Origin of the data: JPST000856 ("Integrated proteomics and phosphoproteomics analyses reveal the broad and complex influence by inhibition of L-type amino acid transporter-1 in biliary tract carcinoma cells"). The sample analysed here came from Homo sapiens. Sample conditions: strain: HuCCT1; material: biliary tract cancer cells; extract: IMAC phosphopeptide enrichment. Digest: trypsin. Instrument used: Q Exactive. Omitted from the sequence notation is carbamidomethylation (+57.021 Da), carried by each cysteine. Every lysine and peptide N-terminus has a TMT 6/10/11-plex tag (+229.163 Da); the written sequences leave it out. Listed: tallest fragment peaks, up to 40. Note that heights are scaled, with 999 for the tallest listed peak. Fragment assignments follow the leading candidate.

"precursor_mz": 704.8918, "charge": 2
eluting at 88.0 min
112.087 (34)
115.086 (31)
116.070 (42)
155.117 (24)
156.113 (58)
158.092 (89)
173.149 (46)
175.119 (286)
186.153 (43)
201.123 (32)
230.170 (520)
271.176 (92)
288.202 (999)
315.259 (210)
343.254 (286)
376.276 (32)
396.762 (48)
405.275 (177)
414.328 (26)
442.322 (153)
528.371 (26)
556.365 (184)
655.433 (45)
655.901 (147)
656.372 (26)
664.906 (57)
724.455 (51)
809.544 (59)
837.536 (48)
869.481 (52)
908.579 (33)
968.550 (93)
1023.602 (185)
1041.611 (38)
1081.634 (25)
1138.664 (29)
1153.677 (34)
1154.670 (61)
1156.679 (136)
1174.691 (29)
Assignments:
| m/z | ion |
|---|---|
| 175.119 | y1 +R |
| 288.202 | y2 +L |
| 343.254 | b1 +I |
| 442.322 | b2 +V |
| 556.365 | b3 +N |
| 655.433 | b4 +V |
| 158.092 | y1-NH3 |
| 271.176 | y2-NH3 |
| 656.372 | y6-H3PO4 |
| 869.481 | y8-H3PO4 |
| 968.550 | y9-H3PO4 |
| 724.455 | b5-H3PO4 |
| 837.536 | b6-H3PO4 |
| 908.579 | b7-H3PO4 |
| 1023.602 | b8-H3PO4 |
| 315.259 | a1 |
| 414.328 | a2 |
| 528.371 | a3 |
| 655.901 | precursor-H3PO4(2+) |
| 112.087 | imm(R-NH3) |
| 230.170 | intact tag |
Possible peptides: {"IVNVS[Phospho]LADLR": 0.99}
Mods: phosphorylation on S5
Calculated monoisotopic mass: 1407.7690 Da
Mass error: +0.1 ppm
Intensity explained: 78%
Bond coverage: 6 of 9
Observed mass: 1407.769 Da